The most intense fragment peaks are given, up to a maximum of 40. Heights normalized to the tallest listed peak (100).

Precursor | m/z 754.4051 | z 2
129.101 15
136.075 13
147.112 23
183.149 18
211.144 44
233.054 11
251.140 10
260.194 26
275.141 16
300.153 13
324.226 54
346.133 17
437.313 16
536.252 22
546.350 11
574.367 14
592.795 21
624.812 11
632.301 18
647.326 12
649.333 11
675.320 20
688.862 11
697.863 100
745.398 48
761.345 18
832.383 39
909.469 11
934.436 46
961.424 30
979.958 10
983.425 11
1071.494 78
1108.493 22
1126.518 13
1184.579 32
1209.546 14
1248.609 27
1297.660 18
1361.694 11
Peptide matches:
1. LPIIHTADEEELK - 0.99
Mods: none
Mass error: +1.8 ppm
Explained intensity: 69%
Bonds covered: 8 of 12
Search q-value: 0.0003
Protein match: Nucleosome assembly protein 1-like 1 (HPBE_LOCUS6698, A0A183FIH4)
Protein positions: 92-104
Protein's organism: Heligmosomoides polygyrus
Measured neutral mass: 1506.796 Da
Fragment annotation:
129.101 → y1-18
147.112 → y1
183.149 → a2
211.144 → b2
260.194 → y2
324.226 → b3
437.313 → b4
536.252 → y9^2+
574.367 → b5
592.795 → y10^2+
624.812 → b11^2+
647.326 → y5
649.333 → y11^2+
688.862 → y12-18^2+
697.863 → y12^2+
745.398 → prec-18^2+
934.436 → y8
1071.494 → y9
1184.579 → y10
1248.609 → b11
1297.660 → y11
1361.694 → b12

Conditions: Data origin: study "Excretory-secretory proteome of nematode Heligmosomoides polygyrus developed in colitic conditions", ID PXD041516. Sample organism: Heligmosomoides polygyrus bakeri. Experimental condition: material: excretory-secretory products; time: L4 stage (6 days post infection). Proteins were digested with trypsin. Measurements were performed with LTQ Orbitrap Elite as the instrument.